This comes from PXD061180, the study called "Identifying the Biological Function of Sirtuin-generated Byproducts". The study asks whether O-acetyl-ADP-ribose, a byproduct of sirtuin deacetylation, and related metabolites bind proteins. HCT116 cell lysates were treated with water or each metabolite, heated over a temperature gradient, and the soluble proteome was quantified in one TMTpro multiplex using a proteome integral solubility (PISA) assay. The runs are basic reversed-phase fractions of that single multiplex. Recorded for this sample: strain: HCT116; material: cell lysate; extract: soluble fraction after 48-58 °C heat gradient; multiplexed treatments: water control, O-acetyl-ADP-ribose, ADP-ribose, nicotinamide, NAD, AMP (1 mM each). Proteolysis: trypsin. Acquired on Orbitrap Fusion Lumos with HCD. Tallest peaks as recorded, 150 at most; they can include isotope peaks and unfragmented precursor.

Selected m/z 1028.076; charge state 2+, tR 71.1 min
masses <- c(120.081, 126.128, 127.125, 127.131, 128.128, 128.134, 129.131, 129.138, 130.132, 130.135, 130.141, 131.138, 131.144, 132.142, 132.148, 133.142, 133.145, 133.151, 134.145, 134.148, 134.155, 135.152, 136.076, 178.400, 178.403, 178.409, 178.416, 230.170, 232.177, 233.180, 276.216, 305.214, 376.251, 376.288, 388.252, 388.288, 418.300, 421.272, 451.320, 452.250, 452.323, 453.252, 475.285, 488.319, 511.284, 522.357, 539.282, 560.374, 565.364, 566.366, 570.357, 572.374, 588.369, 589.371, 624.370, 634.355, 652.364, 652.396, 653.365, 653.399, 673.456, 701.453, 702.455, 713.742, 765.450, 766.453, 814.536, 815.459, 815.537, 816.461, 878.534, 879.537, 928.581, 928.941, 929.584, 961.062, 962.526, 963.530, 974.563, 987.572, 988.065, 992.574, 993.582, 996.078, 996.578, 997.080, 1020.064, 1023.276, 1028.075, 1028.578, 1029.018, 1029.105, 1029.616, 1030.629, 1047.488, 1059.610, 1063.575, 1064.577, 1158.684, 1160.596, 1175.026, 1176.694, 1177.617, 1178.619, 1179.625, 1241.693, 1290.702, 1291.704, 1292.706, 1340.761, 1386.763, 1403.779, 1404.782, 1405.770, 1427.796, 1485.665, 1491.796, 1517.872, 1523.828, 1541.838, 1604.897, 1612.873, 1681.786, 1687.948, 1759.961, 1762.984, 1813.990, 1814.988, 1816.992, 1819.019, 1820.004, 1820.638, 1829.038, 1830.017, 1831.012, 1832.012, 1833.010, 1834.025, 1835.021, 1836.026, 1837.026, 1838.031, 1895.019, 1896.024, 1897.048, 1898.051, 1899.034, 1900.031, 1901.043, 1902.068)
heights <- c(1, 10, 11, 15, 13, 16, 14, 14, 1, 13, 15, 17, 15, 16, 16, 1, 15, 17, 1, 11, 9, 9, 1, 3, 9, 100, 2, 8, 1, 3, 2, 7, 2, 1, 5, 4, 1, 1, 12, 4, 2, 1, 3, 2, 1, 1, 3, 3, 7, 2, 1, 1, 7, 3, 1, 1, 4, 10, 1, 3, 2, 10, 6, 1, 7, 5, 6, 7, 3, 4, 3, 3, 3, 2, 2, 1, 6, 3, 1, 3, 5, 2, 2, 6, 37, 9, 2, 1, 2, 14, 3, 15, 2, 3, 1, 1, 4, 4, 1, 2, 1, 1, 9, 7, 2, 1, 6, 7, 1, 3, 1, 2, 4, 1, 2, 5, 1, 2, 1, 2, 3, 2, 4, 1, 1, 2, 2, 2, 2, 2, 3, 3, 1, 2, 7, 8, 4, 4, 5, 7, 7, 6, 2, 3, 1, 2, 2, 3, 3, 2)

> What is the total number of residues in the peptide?
Its length is 12 residues.

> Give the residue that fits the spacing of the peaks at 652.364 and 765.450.
With a residue mass of 113.084, leucine or isoleucine (L/I) matches the gap of 113.086.

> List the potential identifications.
[+304.2071]-M[+15.9949]SLIINTFYSNK[+304.2071] [0.99]

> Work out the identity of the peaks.
y1 = 451.320, y2 = 565.364, y3 = 652.396, y4 = 815.459, y5 = 962.526, y6 = 1063.575, y7 = 1177.617, y8 = 1290.702, b1 = 452.250, b2 = 539.282, b3 = 652.364, b4 = 765.450, b5 = 878.534, b6 = 992.574, y7-NH3 = 1160.596, y9-NH3 = 1386.763, b2-CH4SO = 475.285, b3-CH4SO = 588.369, b3-H2O = 634.355, b4-CH4SO = 701.453, b5-CH4SO = 814.536, b6-CH4SO = 928.581, b6-H2O = 974.563, b8-CH4SO = 1176.694, a2 = 511.284, a3 = 624.370, p-CH4SO++ = 996.078, p++ = 1028.075, F immonium = 120.081, Y immonium = 136.076, tag ion = 305.214, reporter ion = 126.128, reporter ion = 127.125, reporter ion = 127.131, reporter ion = 128.128, reporter ion = 128.134, reporter ion = 129.131, reporter ion = 129.138, reporter ion = 130.132, reporter ion = 130.135, reporter ion = 130.141, reporter ion = 131.138, reporter ion = 131.144, reporter ion = 132.142, reporter ion = 132.148, reporter ion = 133.142, reporter ion = 133.145, reporter ion = 133.151, reporter ion = 134.145, reporter ion = 134.148, reporter ion = 134.155, reporter ion = 135.152, y1 iso1 = 452.323, b1 iso1 = 453.252, y2 iso1 = 566.366, b3-CH4SO iso1 = 589.371, b3 iso1 = 653.365, y3 iso1 = 653.399, b4-CH4SO iso1 = 702.455, b4 iso1 = 766.453, b5-CH4SO iso1 = 815.537, y4 iso1 = 816.461, b5 iso1 = 879.537, b6-CH4SO iso1 = 929.584, y5 iso1 = 963.530, b6 iso1 = 993.582, y6 iso1 = 1064.577, y7 iso1 = 1178.619, y7 iso2 = 1179.625, y8 iso1 = 1291.704, y8 iso2 = 1292.706

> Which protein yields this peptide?
Heat shock protein HSP 90-alpha A2 (HSP90AA2P, Q14568), residues 30 to 41 (other genes whose proteins hold it: 4).

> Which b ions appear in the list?
b1, b2, b3, b4, b5 and b6.

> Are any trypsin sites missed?
No missed cleavages.

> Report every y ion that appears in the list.
y1, y2, y3, y4, y5, y6, y7 and y8.